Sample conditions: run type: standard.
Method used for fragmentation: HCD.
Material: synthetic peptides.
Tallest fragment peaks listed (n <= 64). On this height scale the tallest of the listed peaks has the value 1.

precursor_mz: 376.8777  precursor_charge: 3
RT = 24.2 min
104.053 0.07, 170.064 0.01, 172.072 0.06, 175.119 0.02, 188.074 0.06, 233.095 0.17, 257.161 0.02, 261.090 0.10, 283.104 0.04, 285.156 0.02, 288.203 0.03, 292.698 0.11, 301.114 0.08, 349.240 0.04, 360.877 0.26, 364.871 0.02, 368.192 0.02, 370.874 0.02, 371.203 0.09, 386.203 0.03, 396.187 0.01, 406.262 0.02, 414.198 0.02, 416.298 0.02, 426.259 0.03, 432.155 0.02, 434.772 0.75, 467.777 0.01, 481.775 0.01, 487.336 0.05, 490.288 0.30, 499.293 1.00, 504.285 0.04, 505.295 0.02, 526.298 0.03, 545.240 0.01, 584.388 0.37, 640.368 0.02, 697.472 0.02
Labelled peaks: 175.119 (y1 +R); 288.203 (y2 +L); 416.298 (y3 +K); 487.336 (y4 +A); 584.388 (y5 +P); 292.698 (y5^2); 697.472 (y6 +L); 349.240 (y6^2); 406.262 (y7^2 +N); 434.772 (y8^2 +G); 499.293 (y9^2 +E); 261.090 (b2 +ME); 432.155 (b4 +GN); 545.240 (b5 +L); 426.259 (y8-NH3^2); 490.288 (y9-H2O^2); 233.095 (a2); 370.874 (prec-H2O^3); 371.203 (prec-NH3^3); 172.072 (int GN); 283.104 (int EGN-H2O); 285.156 (int GNL); 301.114 (int EGN); 414.198 (int EGNL); 104.053 (imm. M)
First choice: MEGNLPAKLR - very strong
Chemical formula: C48H85N15O14S | Share of listed intensity explained: 86%